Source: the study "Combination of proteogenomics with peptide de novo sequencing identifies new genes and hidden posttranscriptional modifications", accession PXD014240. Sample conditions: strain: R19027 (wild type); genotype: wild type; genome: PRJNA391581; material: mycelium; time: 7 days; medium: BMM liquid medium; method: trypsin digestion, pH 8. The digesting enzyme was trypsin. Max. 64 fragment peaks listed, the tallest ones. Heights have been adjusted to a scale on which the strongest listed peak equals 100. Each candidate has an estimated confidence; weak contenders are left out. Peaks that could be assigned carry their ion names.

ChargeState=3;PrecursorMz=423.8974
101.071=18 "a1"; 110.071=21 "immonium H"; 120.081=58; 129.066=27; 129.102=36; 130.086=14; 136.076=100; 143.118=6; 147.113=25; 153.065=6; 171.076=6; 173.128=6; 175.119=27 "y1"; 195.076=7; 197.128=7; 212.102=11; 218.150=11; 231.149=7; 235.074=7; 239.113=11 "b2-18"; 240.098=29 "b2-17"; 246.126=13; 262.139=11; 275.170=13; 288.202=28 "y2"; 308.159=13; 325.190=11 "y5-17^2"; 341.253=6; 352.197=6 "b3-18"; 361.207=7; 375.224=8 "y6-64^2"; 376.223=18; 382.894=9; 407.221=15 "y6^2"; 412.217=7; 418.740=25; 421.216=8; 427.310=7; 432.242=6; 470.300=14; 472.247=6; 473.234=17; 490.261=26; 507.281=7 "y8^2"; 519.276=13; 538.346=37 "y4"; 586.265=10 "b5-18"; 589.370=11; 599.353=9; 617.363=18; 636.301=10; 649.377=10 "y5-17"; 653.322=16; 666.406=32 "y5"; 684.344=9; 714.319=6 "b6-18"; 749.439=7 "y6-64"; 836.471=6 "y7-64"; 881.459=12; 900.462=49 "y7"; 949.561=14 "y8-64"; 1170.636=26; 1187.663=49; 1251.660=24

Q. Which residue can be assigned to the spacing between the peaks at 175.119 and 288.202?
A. Here the gap is 113.083, a match for leucine or isoleucine (L/I) with its residue mass of 113.084.

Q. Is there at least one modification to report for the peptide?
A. Yes, it has oxidation on M5.

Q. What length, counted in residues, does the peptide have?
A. Residue count: 10.

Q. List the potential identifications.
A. QQLSM(+15.99)QLHLR
Estimated probability: 99%
Looks chimeric with: KIVEFYNTGAK, charge 3, m/z 423.90; its peaks: y1 at 147.113 | y2 at 218.150 | y3 at 275.170 | b3 at 341.253 | b4 at 470.300 | y5 at 490.261 | b5 at 617.363 | y6 at 653.322